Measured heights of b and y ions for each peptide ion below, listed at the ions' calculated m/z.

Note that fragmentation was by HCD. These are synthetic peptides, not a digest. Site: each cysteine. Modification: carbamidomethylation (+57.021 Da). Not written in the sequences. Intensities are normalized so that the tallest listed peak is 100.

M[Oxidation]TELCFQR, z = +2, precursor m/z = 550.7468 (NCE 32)
Masse 175.1190 Int. 21 <y1>
Masse 249.0903 Int. 48 <b2>
Masse 303.1775 Int. 18 <y2>
Masse 305.6419 Int. 6 <y4(2+)>
Masse 362.1840 Int. 6 <y5(2+)>
Masse 378.1329 Int. 17 <b3>
Masse 450.2459 Int. 44 <y3>
Masse 491.2170 Int. 3 <b4>
Masse 610.2766 Int. 100 <y4>
Masse 723.3607 Int. 86 <y5>
Masse 852.4033 Int. 76 <y6>
Masse 953.4509 Int. 23 <y7>

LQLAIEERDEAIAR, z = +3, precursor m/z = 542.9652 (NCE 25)
Masse 242.1499 Int. 23 <b2>
Masse 355.2340 Int. 4 <b3>
Masse 426.2711 Int. 1 <b4>
Masse 480.2489 Int. 3 <y8(2+)>
Masse 544.7702 Int. 6 <y9(2+)>
Masse 601.3122 Int. 10 <y10(2+)>
Masse 636.8307 Int. 32 <y11(2+)>
Masse 693.3728 Int. 100 <y12(2+)>
Masse 757.4021 Int. 9 <y13(2+)>

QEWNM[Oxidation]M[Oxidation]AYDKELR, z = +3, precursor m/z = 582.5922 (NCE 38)
Masse 175.1190 Int. 71 <y1>
Masse 258.1085 Int. 15 <b2>
Masse 273.1739 Int. 7 <y4(2+)>
Masse 288.2030 Int. 100 <y2>
Masse 330.6874 Int. 5 <y5(2+)>
Masse 412.2191 Int. 17 <y6(2+)>
Masse 417.2456 Int. 39 <y3>
Masse 447.7376 Int. 17 <y7(2+)>
Masse 521.2553 Int. 12 <y8(2+)>
Masse 545.3406 Int. 97 <y4>
Masse 594.7730 Int. 12 <y9(2+)>
Masse 651.7945 Int. 5 <y10(2+)>
Masse 660.3675 Int. 86 <y5>
Masse 823.4308 Int. 68 <y6>
Masse 894.4680 Int. 58 <y7>
Masse 1041.5034 Int. 5 <y8>

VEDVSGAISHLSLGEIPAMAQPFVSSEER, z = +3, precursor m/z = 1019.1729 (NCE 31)
Masse 175.1190 Int. 10 <y1>
Masse 229.1183 Int. 8 <b2>
Masse 304.1616 Int. 6 <y2>
Masse 344.1452 Int. 16 <b3>
Masse 443.2137 Int. 2 <b4>
Masse 475.7325 Int. 8 <y8(2+)>
Masse 530.2457 Int. 2 <b5>
Masse 607.2682 Int. 12 <y5>
Masse 658.3043 Int. 3 <b7>
Masse 706.3366 Int. 8 <y6>
Masse 724.8456 Int. 10 <y13(2+)>
Masse 747.8754 Int. 6 <b15(2+)>
Masse 853.4050 Int. 6 <y7>
Masse 950.4578 Int. 100 <y8>
Masse 995.4792 Int. 6 <b10>
Masse 1053.5304 Int. 4 <b21(2+)>
Masse 1078.5164 Int. 17 <y9>
Masse 1108.5634 Int. 10 <b11>
Masse 1149.5535 Int. 22 <y10>
Masse 1195.5953 Int. 6 <b12>
Masse 1280.5940 Int. 11 <y11>
Masse 1308.6794 Int. 5 <b13>
Masse 1351.6311 Int. 6 <y12>
Masse 1365.7009 Int. 6 <b14>
Masse 1448.6838 Int. 56 <y13>
Masse 1494.7434 Int. 25 <b15>
Masse 1607.8275 Int. 21 <b16>
Masse 1747.8319 Int. 4 <y16>

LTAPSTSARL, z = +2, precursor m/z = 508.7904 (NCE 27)
Masse 215.1390 Int. 17 <b2>
Masse 286.1761 Int. 2 <b3>
Masse 288.2030 Int. 1 <y2>
Masse 359.2401 Int. 2 <y3>
Masse 366.2060 Int. 87 <y7(2+)>
Masse 401.7245 Int. 42 <y8(2+)>
Masse 443.2431 Int. 1 <b9(2+)>
Masse 446.2722 Int. 6 <y4>
Masse 452.2484 Int. 2 <y9(2+)>
Masse 547.3198 Int. 8 <y5>
Masse 634.3519 Int. 20 <y6>
Masse 731.4046 Int. 100 <y7>
Masse 802.4418 Int. 45 <y8>
Masse 903.4894 Int. 12 <y9>